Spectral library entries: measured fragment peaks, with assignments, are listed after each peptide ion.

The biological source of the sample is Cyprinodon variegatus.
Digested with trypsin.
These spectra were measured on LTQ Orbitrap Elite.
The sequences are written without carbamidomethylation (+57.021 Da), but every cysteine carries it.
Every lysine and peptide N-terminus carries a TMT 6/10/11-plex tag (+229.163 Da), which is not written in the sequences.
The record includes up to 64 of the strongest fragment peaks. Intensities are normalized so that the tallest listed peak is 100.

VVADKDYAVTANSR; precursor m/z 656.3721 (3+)
110.071 3
136.076 5 Imm-Y
173.150 5
175.119 13 y1
186.153 5
188.160 3
204.134 4
230.170 52 intact tag
245.125 4 y2-17
251.248 94
253.242 60
255.249 100
255.261 49
257.256 33
257.268 35
261.269 20
301.187 6
301.244 18 a1
315.177 6
329.239 21 b1
359.168 6 y3-17
376.194 3 y3
428.307 9 b2
445.770 5
447.230 4 y4
499.345 4 b3
548.278 6 y5
558.346 3
614.371 12 b4
647.345 3 y6
652.349 3
718.383 6 y7
751.932 4 b10-18^2
815.479 3
881.447 26 y8
931.538 4
996.471 6 y9
1086.656 35 b6
1165.632 3
1198.611 7
1200.607 3
1221.719 4 a7
1249.720 22 b7
1292.764 6 a8
1320.757 31 b8
1353.729 16 y10
1384.680 3
1385.672 3
1419.823 14 b9
1482.746 5
1484.739 4
1520.861 3 b10
1539.777 7
1638.866 11 y13
1639.841 3
1640.834 4
1641.810 4
1654.825 4
1656.867 14
1658.860 14
1737.928 4
1809.963 10
1811.976 34
1967.099 23 p
ID confidence: near certain

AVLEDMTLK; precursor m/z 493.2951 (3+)
102.055 10 Imm-E
121.126 11
124.159 10
137.799 10
139.429 10
140.214 14
144.618 11
158.731 10
161.248 12
178.795 12
180.698 10
180.778 12
191.600 11
191.608 12
199.563 10
205.968 11
229.045 13
230.170 35 intact tag
247.099 11
251.248 66
253.242 32
257.268 28
263.239 16
263.531 12
277.252 11
301.207 29 b1
319.681 11
328.136 12
331.254 17
351.488 13
372.281 12 a2
376.276 86 y1
382.368 53
382.388 34
398.018 14
400.275 56 b2
423.228 14
429.088 100
439.599 13
480.727 18
486.367 14
489.360 56 y2
499.182 13
513.360 25 b3
519.935 14
572.754 13
573.165 14
582.214 16
590.405 16 y3
712.786 15
712.838 14
757.433 96 b5
778.602 17
787.206 18
816.606 20
836.479 18 y5
851.787 24
854.762 17
878.608 19
918.316 14
946.445 20
994.287 20
1276.658 20
1458.011 22
ID confidence: near certain